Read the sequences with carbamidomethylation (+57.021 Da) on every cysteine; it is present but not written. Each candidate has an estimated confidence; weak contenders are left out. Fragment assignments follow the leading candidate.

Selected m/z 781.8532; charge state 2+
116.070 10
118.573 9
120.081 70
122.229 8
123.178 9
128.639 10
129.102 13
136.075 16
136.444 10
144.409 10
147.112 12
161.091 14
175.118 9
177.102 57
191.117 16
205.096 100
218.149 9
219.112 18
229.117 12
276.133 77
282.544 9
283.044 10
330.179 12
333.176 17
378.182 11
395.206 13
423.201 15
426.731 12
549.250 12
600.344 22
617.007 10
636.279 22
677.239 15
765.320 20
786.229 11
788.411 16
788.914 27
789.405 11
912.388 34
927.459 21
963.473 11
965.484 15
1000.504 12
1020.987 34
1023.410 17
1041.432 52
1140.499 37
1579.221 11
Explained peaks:
147.11: y1 +K
218.15: y2 +A
333.18: y3 +D
549.25: y5 +TD
636.28: y6 +S
765.32: y7 +E
912.39: y8 +F
1041.43: y9 +E
1140.50: y10 +V
205.10: b2 +GF
276.13: b3 +A
423.20: b4 +F
129.10: y1-H2O
177.10: a2
395.21: a4
191.12: internal FA-CO
219.11: internal FA
229.12: internal VE
120.08: imm(F)
What it could be:
#1 GFAFVEFESTDDAK (0.99)
Mods: none | Formula: C71H99N15O25 | Theoretical neutral mass: 1561.6937 Da | Error: -1.2 ppm | Protein: Nucleolin (ncl, A0A671Z3U5) | Organism: Sparus aurata | Neutral mass: 1561.692 Da | Residues whose order the peaks leave open: G1-F2, T10-D11

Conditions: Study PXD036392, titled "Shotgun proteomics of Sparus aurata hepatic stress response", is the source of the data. Organism of origin: Sparus aurata. Recorded for this sample: material: liver; trial: overcrowding; time: 54 days. The protease here was trypsin. The experiment used Q Exactive as its mass spectrometer.